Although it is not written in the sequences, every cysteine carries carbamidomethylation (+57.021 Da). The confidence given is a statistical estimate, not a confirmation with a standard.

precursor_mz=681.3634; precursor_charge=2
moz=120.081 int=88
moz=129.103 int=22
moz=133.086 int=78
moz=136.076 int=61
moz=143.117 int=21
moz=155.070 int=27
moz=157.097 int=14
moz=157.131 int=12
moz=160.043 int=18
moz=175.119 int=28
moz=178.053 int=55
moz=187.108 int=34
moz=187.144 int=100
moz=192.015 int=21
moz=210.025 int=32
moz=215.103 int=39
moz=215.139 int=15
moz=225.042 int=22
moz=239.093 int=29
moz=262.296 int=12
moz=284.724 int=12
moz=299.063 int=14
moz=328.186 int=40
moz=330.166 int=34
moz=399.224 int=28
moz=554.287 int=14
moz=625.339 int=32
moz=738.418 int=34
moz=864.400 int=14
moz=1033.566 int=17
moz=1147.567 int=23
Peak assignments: 120.081 = Imm-F | 175.119 = y1 | 187.144 = a2 | 215.139 = b2 | 330.166 = b3 | 625.339 = y5 | 738.418 = y6 | 1147.567 = y9
Peptide call: TLDFFLHEALR, probability 0.98
Elemental formula: C64H96N16O17; Share of listed intensity explained: 36%; Cleavages seen: 5 of 10; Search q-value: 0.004; Observed mass: 1360.712 Da; Order not shown by the fragments: T1-L2, H7-L10

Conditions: Protease for the digest: trypsin. MS/MS acquired on Orbitrap Fusion. Multiply charged fragments may be listed at their singly charged m/z, since the data were charge-deconvoluted.